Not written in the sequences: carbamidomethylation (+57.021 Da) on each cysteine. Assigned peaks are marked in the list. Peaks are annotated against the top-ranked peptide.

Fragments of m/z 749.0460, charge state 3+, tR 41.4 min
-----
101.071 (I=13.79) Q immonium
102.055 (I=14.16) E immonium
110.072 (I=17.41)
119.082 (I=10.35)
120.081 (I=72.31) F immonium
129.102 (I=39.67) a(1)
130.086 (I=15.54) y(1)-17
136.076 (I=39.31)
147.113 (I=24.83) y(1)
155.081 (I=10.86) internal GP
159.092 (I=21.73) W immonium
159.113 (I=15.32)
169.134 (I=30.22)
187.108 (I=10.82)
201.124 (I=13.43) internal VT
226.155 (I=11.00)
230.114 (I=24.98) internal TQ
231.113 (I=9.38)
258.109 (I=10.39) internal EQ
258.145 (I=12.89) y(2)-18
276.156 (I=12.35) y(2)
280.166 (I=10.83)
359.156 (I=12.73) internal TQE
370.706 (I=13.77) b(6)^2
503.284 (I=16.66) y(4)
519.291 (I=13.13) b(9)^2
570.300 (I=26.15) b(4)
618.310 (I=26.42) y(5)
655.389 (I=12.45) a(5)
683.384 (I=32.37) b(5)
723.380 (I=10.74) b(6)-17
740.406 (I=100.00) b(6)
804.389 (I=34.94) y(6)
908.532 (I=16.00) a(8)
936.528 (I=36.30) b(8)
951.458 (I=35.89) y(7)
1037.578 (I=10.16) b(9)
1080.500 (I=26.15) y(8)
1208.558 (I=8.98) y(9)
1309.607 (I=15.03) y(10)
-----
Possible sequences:
- [Carbamyl]-LREQLGPVTQEFWDNLEK (0.99)
Modifications: carbamylation on the N-terminus | Elemental formula: C100H153N27O32 | Intensity explained: 83% | Protein's organism: Homo sapiens

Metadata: The sample was taken from Homo sapiens. The sample: material: blood plasma; clinical group: obesity; extract: undepleted plasma digest. Protein cleavage by trypsin. Fragment ions were generated by HCD.